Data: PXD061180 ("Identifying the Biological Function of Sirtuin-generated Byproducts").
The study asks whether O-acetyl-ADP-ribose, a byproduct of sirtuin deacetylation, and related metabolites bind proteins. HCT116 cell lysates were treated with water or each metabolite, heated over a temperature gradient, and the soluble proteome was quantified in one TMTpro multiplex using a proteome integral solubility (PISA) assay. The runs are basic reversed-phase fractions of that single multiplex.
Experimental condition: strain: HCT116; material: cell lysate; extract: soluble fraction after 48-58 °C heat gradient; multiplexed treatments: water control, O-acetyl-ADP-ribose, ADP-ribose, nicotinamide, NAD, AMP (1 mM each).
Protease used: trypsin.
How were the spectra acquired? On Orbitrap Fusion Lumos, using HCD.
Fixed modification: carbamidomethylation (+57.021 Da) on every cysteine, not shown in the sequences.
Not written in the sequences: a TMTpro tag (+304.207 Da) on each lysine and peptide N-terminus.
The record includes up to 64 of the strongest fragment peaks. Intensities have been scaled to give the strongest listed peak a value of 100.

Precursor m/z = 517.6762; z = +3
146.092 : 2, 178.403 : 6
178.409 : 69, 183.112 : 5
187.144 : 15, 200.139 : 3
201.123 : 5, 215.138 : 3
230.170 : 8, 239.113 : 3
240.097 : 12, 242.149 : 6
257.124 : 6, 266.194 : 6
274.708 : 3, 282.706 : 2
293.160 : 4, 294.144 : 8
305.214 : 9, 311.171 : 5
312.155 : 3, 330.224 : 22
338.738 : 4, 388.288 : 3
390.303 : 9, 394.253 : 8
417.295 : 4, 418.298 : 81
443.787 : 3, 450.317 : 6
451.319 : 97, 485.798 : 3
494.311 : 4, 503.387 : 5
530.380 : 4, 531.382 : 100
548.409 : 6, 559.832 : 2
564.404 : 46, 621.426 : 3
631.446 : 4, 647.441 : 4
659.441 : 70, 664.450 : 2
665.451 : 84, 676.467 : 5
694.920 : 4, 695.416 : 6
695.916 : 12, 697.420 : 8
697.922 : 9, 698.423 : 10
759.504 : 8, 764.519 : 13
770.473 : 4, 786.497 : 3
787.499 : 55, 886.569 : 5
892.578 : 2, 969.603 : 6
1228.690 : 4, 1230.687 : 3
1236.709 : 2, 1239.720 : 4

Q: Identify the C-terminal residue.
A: Lysine (K)

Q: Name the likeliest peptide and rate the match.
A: LIQQVTLK, probability 0.99

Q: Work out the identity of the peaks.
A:
183.112: int VT-H2O
187.144: int TL-CO
201.123: int VT
215.138: int TL
242.149: int IQ
257.124: int QQ
282.706: y2 2+
305.214: tag ion
390.303: a1
418.298: b1
451.319: y1
503.387: a2
531.382: b2
564.404: y2
631.446: a3
647.441: y3-H2O
659.441: b3
665.451: y3
759.504: a4
764.519: y4
770.473: b4-NH3
787.499: b4
886.569: b5
892.578: y5
969.603: b6-H2O

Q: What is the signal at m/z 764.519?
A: The identity of the m/z 764.519 peak is y4: the last 4 residues (VTLK), charge 1+.